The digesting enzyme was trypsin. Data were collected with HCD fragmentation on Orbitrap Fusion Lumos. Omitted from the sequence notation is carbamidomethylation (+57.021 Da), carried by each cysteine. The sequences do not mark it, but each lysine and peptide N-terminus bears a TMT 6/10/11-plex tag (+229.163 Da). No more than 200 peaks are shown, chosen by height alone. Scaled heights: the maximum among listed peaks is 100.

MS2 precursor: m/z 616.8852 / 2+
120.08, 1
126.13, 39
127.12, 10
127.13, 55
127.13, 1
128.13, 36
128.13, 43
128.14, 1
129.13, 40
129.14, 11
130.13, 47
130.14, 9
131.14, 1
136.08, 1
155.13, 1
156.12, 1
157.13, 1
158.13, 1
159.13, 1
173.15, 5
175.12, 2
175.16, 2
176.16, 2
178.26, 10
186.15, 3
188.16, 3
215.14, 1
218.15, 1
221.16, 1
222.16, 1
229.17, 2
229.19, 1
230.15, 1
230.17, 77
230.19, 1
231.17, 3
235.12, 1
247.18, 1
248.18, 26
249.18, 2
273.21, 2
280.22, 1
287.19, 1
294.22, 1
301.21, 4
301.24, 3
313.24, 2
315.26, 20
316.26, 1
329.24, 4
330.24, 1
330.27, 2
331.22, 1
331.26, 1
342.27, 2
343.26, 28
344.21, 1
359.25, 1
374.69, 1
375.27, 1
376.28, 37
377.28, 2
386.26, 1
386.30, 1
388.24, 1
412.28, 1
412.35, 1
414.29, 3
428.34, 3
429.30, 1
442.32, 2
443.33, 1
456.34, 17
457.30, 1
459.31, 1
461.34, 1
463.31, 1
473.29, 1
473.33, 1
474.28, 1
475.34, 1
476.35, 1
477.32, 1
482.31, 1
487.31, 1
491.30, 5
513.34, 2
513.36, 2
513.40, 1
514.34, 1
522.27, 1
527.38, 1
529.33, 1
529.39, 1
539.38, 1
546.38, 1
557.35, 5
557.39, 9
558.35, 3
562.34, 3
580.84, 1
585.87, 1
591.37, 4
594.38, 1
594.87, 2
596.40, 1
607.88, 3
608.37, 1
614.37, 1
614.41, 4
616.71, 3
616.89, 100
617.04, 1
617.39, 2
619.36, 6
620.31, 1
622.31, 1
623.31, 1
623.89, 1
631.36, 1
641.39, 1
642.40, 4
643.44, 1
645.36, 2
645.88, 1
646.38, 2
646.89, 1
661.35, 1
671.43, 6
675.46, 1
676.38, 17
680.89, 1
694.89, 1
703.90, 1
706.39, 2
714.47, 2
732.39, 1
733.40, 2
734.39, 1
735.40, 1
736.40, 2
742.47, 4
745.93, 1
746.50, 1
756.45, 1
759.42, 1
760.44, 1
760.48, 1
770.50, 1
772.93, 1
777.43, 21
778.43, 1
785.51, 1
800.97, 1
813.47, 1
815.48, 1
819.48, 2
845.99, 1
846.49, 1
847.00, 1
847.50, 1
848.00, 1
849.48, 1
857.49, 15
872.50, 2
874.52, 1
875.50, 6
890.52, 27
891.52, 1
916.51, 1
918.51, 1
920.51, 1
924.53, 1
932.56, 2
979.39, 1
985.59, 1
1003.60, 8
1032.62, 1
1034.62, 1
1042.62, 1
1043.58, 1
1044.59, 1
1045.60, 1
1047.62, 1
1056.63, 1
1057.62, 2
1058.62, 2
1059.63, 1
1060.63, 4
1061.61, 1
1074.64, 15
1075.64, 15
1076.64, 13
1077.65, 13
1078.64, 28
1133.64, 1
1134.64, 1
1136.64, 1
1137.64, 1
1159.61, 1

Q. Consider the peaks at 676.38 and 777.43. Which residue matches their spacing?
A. Gap: 101.05 | Match: threonine (T) | Residue mass: 101.05

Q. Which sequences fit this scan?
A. {"ILTGGADK": "99%"}

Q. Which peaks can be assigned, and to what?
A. 616.89 precursor++; 230.17 intact tag; 127.13 reporter ion; 130.13 reporter ion; 128.13 reporter ion; 129.13 reporter ion; 126.13 reporter ion; 376.28 y1+; 128.13 reporter ion; 343.26 b1+; 890.52 y7+; 777.43 y6+; 315.26 a1+; 456.34 b2+; 676.38 y5+; 857.49 b7+; 129.14 reporter ion; 127.12 reporter ion; 557.39 b3+; 130.14 reporter ion; 671.43 b5+; 619.36 y4+; 491.30 y2+; 614.41 b4+; 742.47 b6+; 562.34 y3+; 231.17 intact tag isotope; 607.88 precursor-H2O++; 428.34 a2+; 872.50 y7-H2O+; 714.47 a6+; 377.28 y1+ isotope; 617.39 precursor++ isotope; 759.42 y6-H2O+; 529.39 a3+; 891.52 y7+ isotope; 539.38 b3-H2O+; 778.43 y6+ isotope; 359.25 y1-NH3+; 131.14 reporter ion; 127.13 reporter ion; 643.44 a5+; 608.37 precursor-NH3++; 596.40 b4-H2O+; 128.14 reporter ion; 474.28 y2-NH3+; 215.14 internal-LT; 473.29 y2-H2O+; 316.26 a1+ isotope

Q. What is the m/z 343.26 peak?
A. Assignment for m/z 343.26: b1+, i.e. the first residue (I), charge 1+.